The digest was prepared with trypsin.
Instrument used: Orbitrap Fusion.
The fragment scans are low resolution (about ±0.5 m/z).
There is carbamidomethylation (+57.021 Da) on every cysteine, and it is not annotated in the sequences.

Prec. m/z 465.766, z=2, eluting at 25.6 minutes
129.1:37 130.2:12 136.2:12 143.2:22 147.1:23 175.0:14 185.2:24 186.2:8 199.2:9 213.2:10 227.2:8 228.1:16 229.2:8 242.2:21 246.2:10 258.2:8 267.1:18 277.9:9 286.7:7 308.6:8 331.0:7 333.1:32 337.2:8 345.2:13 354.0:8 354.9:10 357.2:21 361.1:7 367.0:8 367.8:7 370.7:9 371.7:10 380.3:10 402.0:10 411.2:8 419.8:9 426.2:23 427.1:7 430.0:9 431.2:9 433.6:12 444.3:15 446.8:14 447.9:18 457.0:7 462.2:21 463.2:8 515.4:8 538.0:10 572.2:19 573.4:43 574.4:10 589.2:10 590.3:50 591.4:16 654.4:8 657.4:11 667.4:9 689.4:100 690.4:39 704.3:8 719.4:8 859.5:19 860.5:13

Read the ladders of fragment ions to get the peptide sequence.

Charge 2+ and m/z 465.766 put the neutral mass of the precursor at 929.517 Da.

Beginning at water plus a proton (19.018), read the y ions from the C-terminus:
y1 147.1: +128.1 = K/Q
y2 246.2: +99.1 = V
y3 333.1: +86.9 = S
y4 462.2: +129.1 = E
y5 590.3: +128.1 = K/Q
y6 689.4: +99.1 = V
y8 859.5: +170.1 = possibly A + V, or G + L/I (order not shown)
The whole peptide (MH+) lies 71.0 above the last y ion, matching A

b-ion series, N-terminus onward, starting at 1.007 (a proton):
b? 129.1: +128.1 = possibly K/Q, or A + G (order not shown)
b? 242.2: +113.1 = L/I

Joining the ladders at b 129.1 and y 859.5: 57.1 = G

This spectrum was matched to AGIVQESVK, which has a computed mass of 929.518 Da. Note that the steps do not separate L from I or K from Q.

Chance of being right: 0.99
Annotation: y(6) at 689.4, y(5) at 590.3, y(6) iso1 at 690.4, b(2) at 129.1, y(3) at 333.1, y(1) at 147.1, y(4) at 462.2, b(3) at 242.2, y(8) at 859.5, y(5) iso1 at 591.4, y(4)-H2O at 444.3, y(6) 2+ at 345.2, y(8) iso1 at 860.5, y(7) 2+ at 402.0, y(2) at 246.2, b(7)-H2O at 667.4, y(4) iso1 at 463.2, parent-H2O 2+ at 457.0, y(5)-H2O 2+ at 286.7